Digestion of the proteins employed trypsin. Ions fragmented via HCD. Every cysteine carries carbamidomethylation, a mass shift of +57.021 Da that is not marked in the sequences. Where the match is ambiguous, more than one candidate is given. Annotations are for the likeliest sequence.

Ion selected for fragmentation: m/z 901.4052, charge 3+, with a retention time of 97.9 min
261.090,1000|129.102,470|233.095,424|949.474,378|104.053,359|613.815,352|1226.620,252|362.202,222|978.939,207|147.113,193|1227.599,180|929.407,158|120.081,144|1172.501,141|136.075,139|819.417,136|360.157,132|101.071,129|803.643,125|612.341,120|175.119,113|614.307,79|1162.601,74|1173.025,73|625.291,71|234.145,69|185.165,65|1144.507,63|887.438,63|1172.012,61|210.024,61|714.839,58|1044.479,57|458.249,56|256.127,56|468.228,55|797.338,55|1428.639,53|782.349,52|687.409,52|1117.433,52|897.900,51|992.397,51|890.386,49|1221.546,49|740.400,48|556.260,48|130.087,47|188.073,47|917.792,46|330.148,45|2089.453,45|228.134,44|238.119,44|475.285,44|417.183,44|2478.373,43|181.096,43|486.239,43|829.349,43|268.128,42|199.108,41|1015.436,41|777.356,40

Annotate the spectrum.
[(147.11, "y1 +K"), (234.15, "y2 +S"), (362.20, "y4 +GA"), (475.29, "y5 +L"), (612.34, "y6 +H"), (740.40, "y7 +Q"), (887.44, "y8 +M(ox)"), (1226.62, "y11 +PEL"), (613.82, "y11++"), (714.84, "y13++ +SD"), (929.41, "y17++"), (978.94, "y18++ +V"), (1044.48, "y19++ +M"), (1172.01, "y22++ +GPT"), (1221.55, "y23++ +V"), (261.09, "b2 +ME"), (360.16, "b3 +V"), (417.18, "b4 +G"), (129.10, "y1-H2O"), (130.09, "y1-NH3"), (233.10, "a2"), (181.10, "int. PT-H2O"), (199.11, "int. PT"), (238.12, "int. GPT-H2O"), (256.13, "int. GPT"), (330.15, "int. PTM"), (486.24, "int. PTMVG"), (101.07, "immonium Q"), (104.05, "immonium M")]

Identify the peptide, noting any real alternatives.
  MEVGPTMVGDEQSDPELM(ox)QHLGASK 90%

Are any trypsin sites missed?
Count: 0.

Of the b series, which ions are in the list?
b2, b3 and b4.

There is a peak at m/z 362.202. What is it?
The peak at m/z 362.202 is the ion y4, which here means the last 4 residues (GASK), charge 1+.

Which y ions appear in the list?
y1, y2, y4, y5, y6, y7, y8, y11, y13, y17, y18, y19, y22 and y23.